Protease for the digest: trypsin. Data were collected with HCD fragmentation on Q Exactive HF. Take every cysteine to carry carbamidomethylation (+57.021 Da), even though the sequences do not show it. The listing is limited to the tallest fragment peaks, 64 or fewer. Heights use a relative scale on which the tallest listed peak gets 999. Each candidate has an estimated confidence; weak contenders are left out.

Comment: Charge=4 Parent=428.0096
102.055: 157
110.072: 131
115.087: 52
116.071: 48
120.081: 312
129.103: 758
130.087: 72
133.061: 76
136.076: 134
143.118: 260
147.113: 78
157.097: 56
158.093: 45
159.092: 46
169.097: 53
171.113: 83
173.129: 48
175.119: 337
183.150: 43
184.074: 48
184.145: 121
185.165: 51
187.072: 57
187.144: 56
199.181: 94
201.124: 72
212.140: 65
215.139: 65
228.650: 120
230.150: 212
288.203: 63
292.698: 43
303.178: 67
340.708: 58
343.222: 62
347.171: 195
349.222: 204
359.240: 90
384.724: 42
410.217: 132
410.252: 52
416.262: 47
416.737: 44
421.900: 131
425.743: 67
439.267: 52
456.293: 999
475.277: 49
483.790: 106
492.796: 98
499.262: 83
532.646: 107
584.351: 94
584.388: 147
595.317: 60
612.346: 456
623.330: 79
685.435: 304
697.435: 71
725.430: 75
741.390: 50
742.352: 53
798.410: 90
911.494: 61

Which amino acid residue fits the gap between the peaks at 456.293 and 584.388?
Peak-to-peak difference 128.095; matches lysine (K), residue mass 128.095.

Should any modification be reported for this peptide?
No, nothing to report.

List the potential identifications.
ILRDNIEGITKPAIR
P(correct): 99%

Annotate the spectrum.
175.119 → y1
288.203 → y2
359.240 → y3
456.293 → y4
228.650 → y4^2+
584.388 → y5
292.698 → y5^2+
685.435 → y6
343.222 → y6^2+
492.796 → y9^2+
532.646 → y14^3+
612.346 → b5
725.430 → b6
911.494 → b8
158.093 → y1-NH3
439.267 → y4-NH3
483.790 → y9-H2O^2+
595.317 → b5-NH3
199.181 → a2
584.351 → a5
697.435 → a6
143.118 → int GI-CO
169.097 → int PA
171.113 → int GI
187.072 → int EG
187.144 → int IT-CO
212.140 → int TK-H2O
215.139 → int IT
230.150 → int TK
499.262 → int LRDN
102.055 → imm. E